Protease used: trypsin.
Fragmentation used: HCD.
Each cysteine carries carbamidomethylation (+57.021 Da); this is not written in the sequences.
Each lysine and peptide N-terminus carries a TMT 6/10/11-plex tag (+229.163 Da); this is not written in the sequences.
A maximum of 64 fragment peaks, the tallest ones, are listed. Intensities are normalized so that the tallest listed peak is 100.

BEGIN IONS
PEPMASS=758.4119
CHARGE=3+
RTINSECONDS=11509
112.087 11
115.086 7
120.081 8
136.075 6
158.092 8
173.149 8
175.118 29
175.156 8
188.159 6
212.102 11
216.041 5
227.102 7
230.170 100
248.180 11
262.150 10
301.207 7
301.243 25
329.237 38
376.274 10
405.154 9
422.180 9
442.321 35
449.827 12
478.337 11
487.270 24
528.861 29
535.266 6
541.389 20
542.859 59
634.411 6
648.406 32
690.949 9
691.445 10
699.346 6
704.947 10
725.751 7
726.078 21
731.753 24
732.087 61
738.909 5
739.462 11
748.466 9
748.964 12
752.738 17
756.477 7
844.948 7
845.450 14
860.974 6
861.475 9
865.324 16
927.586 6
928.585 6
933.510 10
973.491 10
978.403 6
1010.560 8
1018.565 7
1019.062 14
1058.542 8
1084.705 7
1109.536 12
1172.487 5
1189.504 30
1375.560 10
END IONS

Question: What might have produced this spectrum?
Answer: VLVKGEPNISY[Phospho]ICSR
Chance of being right: 0.98

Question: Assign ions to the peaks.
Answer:
112.09: R-NH3 immonium
136.08: Y immonium
158.09: y1-NH3
175.12: y1
212.10: int(PN)
216.04: Y(ph) immonium
227.10: int(EP)
230.17: cleaved tag
262.15: y2
301.24: a1
329.24: b1
405.15: y3-NH3
422.18: y3
442.32: b2
449.83: b4++
478.34: b5++
535.27: y4
541.39: b3
542.86: b6++
648.41: b8++
704.95: b9++
725.75: parent-H3PO4+++
739.46: b10-H2O++
748.47: b10++
748.96: b10++ iso1
752.74: parent-NH3+++
860.97: b11-H2O++
861.48: b11-H2O++ iso1
865.32: y6
978.40: y7
1084.71: b6
1172.49: y9-NH3
1189.50: y9
1375.56: y11

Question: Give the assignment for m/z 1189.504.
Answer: The signal at m/z 1189.504 is annotated y9: the last 9 residues (PNISYICSR), charge 1+.

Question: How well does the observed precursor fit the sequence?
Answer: The error is +3.6 ppm relative to the theoretical m/z of 758.4092.

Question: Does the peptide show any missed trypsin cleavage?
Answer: Yes: after K4 (1 in all).